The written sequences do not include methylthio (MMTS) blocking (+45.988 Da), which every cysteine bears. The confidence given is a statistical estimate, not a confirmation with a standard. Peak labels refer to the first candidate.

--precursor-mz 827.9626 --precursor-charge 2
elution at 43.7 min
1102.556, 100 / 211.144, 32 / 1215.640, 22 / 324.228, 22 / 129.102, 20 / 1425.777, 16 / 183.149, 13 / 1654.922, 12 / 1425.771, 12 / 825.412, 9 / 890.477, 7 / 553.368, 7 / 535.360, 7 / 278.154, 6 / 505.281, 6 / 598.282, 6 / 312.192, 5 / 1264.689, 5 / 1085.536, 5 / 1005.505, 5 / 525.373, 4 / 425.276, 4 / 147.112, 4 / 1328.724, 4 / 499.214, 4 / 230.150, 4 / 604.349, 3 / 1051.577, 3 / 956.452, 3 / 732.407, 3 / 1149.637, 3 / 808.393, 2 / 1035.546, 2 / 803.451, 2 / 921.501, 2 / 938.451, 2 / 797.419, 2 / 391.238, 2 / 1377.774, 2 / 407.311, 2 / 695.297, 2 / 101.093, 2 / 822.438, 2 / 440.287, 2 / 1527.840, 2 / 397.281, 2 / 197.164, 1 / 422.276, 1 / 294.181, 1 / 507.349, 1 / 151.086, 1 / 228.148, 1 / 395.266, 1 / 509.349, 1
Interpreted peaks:
ion	m/z
y1-H2O	129.102
y1	147.112
int PL-CO	183.149
int PL	211.144
b2	230.150
y2	278.154
int TPL-H2O	294.181
int TPL	312.192
int PLL	324.228
y3	391.238
b4-H2O	422.276
int TPLL	425.276
b4	440.287
int PDSAQ	499.214
y4	505.281
a5	525.373
b5-H2O	535.360
b5	553.368
int PDSAQV	598.282
y5	604.349
y6	732.407
y7	803.451
y8	890.477
y9	1005.505
b10	1051.577
y10-NH3	1085.536
y10	1102.556
y11	1215.640
b12	1264.689
y12	1328.724
b13	1377.774
y13	1425.777
p	1654.922
Proposed peptide: KTPLLPDSAQVNIMK
How sure: uncertain
Runners-up: KTPILPDSAQVNIMK (uncertain)
Leucine and isoleucine cannot be told apart here.
Precursor neutral mass: 1653.911 Da

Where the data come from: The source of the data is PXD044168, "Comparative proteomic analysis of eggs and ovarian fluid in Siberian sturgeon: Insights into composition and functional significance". Source organism: Acipenser baerii. Egg proteins extracted in urea/CHAPS lysis buffer; FASP digestion with TCEP/MMTS and trypsin; Evosep One 88 min gradient on C18 AQ column; Orbitrap Exploris 480 data-dependent acquisition, top 40, HCD NCE 30%. The peptides result from digestion with trypsin. Mass spectrometer: Orbitrap Exploris 480.